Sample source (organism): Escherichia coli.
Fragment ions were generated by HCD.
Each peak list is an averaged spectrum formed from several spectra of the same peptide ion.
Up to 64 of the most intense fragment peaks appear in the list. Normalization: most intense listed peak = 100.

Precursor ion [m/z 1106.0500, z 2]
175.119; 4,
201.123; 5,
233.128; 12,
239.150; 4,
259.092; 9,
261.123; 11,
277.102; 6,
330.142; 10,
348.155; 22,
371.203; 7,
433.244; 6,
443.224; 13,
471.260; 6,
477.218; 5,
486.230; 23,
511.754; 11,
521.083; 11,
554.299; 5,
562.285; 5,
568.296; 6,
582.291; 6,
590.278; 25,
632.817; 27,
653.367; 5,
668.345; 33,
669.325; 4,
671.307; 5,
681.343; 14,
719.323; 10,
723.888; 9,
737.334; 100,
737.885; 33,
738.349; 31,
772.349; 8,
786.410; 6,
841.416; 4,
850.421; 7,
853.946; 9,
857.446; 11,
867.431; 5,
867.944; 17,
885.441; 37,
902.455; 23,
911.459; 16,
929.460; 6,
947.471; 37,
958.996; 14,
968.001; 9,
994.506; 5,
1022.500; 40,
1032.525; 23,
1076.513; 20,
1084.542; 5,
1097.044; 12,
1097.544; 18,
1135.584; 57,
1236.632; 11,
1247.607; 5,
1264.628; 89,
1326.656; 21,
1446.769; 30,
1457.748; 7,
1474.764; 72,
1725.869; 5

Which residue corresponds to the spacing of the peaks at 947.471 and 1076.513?
The gap comes to 129.042. The residue that fits is glutamate (E), residue mass 129.043.

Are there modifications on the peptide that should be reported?
No.

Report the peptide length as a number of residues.
The peptide has 19 residues.

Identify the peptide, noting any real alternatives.
VRDDANTLHIEPLPYSLEE, confident, 99%

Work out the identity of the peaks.
737.334 (y6), 1264.628 (b11), 1474.764 (b13), 1135.584 (b10), 1022.500 (b9), 947.471 (y8), 885.441 (b8), 737.885 (b13++), 738.349 (y6 iso1), 1446.769 (a13), 632.817 (b11++), 590.278 (int. PYSLE), 1032.525 (b18++), 486.230 (b4), 902.455 (b16-H2O++), 348.155 (int. PYS), 1326.656 (y11), 1076.513 (y9), 1097.544 (prec-NH3++), 867.944 (b15++), 911.459 (b16++), 681.343 (b12++), 958.996 (b17-H2O++), 233.128 (int. PY-CO), 1097.044 (prec-H2O++), 511.754 (b9++), 261.123 (int. PY), 1236.632 (a11), 857.446 (a8), 330.142 (int. PYS-H2O), 719.323 (y6-H2O), 259.092 (y2-H2O), 968.001 (b17++), 850.421 (y7), 1457.748 (b13-NH3), 371.203 (b3), 568.296 (b10++), 929.460 (y8-H2O), 786.410 (b14++), 277.102 (y2), 471.260 (int. PLPY), 477.218 (y4), 671.307 (b6), 867.431 (b8-H2O), 1725.869 (y15), 994.506 (a9), 1247.607 (b11-NH3), 201.123 (int. SL), 239.150 (b2-NH3)

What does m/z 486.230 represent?
m/z 486.230 represents b4, namely the first 4 residues (VRDD), charge 1+.

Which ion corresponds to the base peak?
The ion y6 accounts for m/z 737.334: the last 6 residues (PYSLEE), charge 1+.

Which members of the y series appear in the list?
y2, y4, y6, y7, y8, y9, y11 and y15.